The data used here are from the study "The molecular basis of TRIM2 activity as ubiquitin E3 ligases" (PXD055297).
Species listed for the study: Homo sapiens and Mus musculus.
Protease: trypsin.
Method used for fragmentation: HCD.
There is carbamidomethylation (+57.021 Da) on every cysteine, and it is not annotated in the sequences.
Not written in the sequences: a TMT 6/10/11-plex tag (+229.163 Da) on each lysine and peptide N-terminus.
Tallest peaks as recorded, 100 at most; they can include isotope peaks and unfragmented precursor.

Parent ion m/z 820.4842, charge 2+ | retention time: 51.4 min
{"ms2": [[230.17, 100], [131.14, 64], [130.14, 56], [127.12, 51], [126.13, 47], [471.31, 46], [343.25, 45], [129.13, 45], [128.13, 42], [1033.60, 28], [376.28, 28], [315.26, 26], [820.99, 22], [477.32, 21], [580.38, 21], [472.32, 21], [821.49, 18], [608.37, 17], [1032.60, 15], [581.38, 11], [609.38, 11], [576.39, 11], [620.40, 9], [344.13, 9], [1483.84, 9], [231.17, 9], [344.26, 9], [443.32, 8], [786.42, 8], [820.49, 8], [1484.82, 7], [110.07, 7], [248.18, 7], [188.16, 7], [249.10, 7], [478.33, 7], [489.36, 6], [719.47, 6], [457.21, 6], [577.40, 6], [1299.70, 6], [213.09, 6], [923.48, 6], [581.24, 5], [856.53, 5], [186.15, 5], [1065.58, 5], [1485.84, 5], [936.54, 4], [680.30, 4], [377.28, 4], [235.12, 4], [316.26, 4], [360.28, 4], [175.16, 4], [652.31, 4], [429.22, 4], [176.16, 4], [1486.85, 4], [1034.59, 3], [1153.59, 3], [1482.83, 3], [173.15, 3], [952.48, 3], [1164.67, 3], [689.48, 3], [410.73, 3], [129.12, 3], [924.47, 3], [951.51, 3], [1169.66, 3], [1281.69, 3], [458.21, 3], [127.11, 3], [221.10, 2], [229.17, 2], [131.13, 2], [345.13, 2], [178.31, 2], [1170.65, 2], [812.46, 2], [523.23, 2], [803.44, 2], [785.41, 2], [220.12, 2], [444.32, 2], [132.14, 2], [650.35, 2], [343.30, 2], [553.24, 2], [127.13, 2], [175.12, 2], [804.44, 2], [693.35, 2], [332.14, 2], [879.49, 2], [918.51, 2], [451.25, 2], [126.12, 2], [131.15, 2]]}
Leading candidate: LQHPDMLVTK (prob. 99%)
Precursor error: +0.3 ppm
Share of listed intensity explained: 74%
Backbone bonds with an ion: 8 of 9
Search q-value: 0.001
Precursor neutral mass: 1638.954 Da
Residues whose order the peaks leave open: P4-D5
Identified fragments: y1 (376.28), y2 (477.32), y3 (576.39), y4 (689.48), y7 (1032.60), y8 (1169.66), b1 (343.25), b2 (471.31), b3 (608.37), b5(2+) (410.73), b6 (951.51), y6-NH3 (918.51), a1 (315.26), a2 (443.32), a3 (580.38), internal PD (213.09), internal HP (235.12), internal PDM (344.13), internal PDML (457.21), Imm-H (110.07), whole tag (230.17), reporter ion (126.12), reporter ion (126.13), reporter ion (127.12), reporter ion (127.13), reporter ion (128.13), reporter ion (129.13), reporter ion (130.14), reporter ion (131.14), reporter ion+i (132.14), whole tag+i (231.17), a1+i (316.26), b1+i (344.26), internal PDM+i (345.13), y1+i (377.28), a2+i (444.32), internal PDML+i (458.21), b2+i (472.32), y2+i (478.33), y3+i (577.40), a3+i (581.38), b3+i (609.38), y8+i (1170.65)